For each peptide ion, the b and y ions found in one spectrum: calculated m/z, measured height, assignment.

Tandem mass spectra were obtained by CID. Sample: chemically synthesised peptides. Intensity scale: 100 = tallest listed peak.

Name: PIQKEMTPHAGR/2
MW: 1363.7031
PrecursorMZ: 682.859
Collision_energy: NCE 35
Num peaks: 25
211.14 4 b2+
232.14 4 y2+
303.18 9 y3+
339.20 28 b3+
440.24 5 y4+
463.24 1 b8++
467.30 19 b4+
513.76 7 y9++
537.29 90 y5+
567.29 2 b10++
577.79 55 y10++
595.80 3 b11++
596.34 19 b5+
634.33 25 y11++
638.34 49 y6+
727.38 20 b6+
769.38 68 y7+
828.43 34 b7+
898.42 100 y8+
925.48 2 b8+
1026.51 52 y9+
1062.54 6 b9+
1133.58 6 b10+
1154.57 12 y10+
1190.60 9 b11+

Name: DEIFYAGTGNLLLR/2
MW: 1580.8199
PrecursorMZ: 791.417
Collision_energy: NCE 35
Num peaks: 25
245.08 8 b2+
288.20 13 y2+
358.16 19 b3+
401.29 15 y3+
505.23 15 b4+
514.37 9 y4+
539.31 1 y10++
612.84 12 y11++
628.41 13 y5+
668.29 23 b5+
669.38 19 y12++
685.44 45 y6+
733.90 1 y13++
739.33 43 b6+
786.48 5 y7+
843.50 100 y8+
897.40 25 b8+
914.54 70 y9+
954.42 4 b9+
1068.46 4 b10+
1077.61 46 y10+
1181.55 12 b11+
1224.67 23 y11+
1294.63 13 b12+
1407.72 10 b13+

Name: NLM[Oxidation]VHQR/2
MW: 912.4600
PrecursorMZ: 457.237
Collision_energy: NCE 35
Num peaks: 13
175.12 13 y1+
228.13 26 b2+
303.18 45 y2+
343.67 52 y5++
370.18 2 b6++
375.17 35 b3+
400.22 38 y6++
440.24 100 y3+
474.24 13 b4+
539.30 55 y4+
611.30 31 b5+
686.34 75 y5+
739.36 14 b6+

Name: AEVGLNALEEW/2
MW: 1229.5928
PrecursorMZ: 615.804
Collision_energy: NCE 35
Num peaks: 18
201.09 14 b2+
205.10 40 y1+
300.16 22 b3+
334.14 28 y2+
357.18 6 b4+
463.18 44 y3+
470.26 84 b5+
576.27 63 y4+
584.30 55 b6+
647.30 52 y5+
655.34 49 b7+
761.35 100 y6+
768.43 50 b8+
874.43 5 y7+
897.47 49 b9+
931.45 40 y8+
1026.51 59 b10+
1030.52 2 y9+

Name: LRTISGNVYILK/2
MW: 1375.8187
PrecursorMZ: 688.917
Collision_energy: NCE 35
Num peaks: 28
260.20 20 y2+
270.19 4 b2+
371.24 3 b3+
371.71 2 b7++
373.28 11 y3+
421.25 8 b8++
447.26 2 y8++
484.32 5 b4+
502.78 17 b9++
503.80 2 y9++
536.34 18 y4+
554.32 2 y10++
559.32 11 b10++
571.36 4 b5+
615.86 2 b11++
628.38 2 b6+
632.37 5 y11++
635.41 4 y5+
742.42 9 b7+
749.46 1 y6+
806.48 5 y7+
841.49 44 b8+
893.51 7 y8+
1004.55 73 b9+
1006.59 6 y9+
1107.64 14 y10+
1117.64 100 b10+
1230.72 55 b11+

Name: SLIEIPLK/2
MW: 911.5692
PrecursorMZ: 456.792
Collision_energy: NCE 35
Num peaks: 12
147.11 2 y1+
201.12 34 b2+
260.20 1 y2+
314.21 1 b3+
357.25 38 y3+
443.25 9 b4+
470.33 16 y4+
556.33 6 b5+
599.38 33 y5+
653.39 1 b6+
712.46 100 y6+
766.47 3 b7+

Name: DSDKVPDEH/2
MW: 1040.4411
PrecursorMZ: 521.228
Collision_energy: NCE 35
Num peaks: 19
156.08 10 y1+
203.07 8 b2+
249.10 36 y4++
285.12 44 y2+
362.68 12 y6++
379.17 4 b7++
400.15 4 y3+
420.20 16 y7++
443.69 2 b8++
446.19 30 b4+
463.71 42 y8++
497.20 96 y4+
545.26 66 b5+
596.27 46 y5+
642.31 6 b6+
724.36 8 y6+
757.34 100 b7+
839.39 16 y7+
886.38 28 b8+

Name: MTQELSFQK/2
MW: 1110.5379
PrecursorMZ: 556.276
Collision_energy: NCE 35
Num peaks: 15
233.10 24 b2+
275.17 5 y2+
361.15 5 b3+
422.24 35 y3+
440.23 49 y7++
490.20 49 b4+
509.27 100 y4+
603.28 38 b5+
622.36 45 y5+
690.31 13 b6+
751.40 62 y6+
837.38 5 b7+
879.46 87 y7+
965.44 18 b8+
980.50 25 y8+

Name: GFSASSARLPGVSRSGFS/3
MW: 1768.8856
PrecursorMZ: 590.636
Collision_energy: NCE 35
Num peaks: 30
205.10 6 b2+
292.13 6 b3+
363.17 4 b4+
382.69 4 b8++
397.17 3 y4+
439.23 13 b9++
447.23 26 y9++
450.20 7 b5+
487.76 6 b10++
503.77 7 y10++
537.23 12 b6+
553.27 6 y5+
565.80 9 b12++
581.82 13 y11++
608.27 1 b7+
609.32 4 b13++
617.34 21 y12++
640.30 9 y6+
660.85 50 y13++
687.37 12 b14++
704.37 100 y14++
730.88 7 b15++
739.89 43 y15++
759.39 3 b16++
764.37 13 b8+
783.41 97 y16++
796.39 6 y8+
832.93 25 b17++
877.45 16 b9+
893.45 15 y9+

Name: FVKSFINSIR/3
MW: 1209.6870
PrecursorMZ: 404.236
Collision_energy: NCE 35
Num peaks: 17
175.12 3 y1+
245.14 13 y4++
247.14 23 b2+
288.20 9 y2+
301.68 7 y5++
305.17 3 b5++
361.72 25 b6++
375.24 34 b3+
418.74 8 b7++
462.27 4 b4+
482.78 92 y8++
489.28 100 y4+
532.32 20 y9++
602.36 2 y5+
609.34 36 b5+
722.42 13 b6+
836.47 2 b7+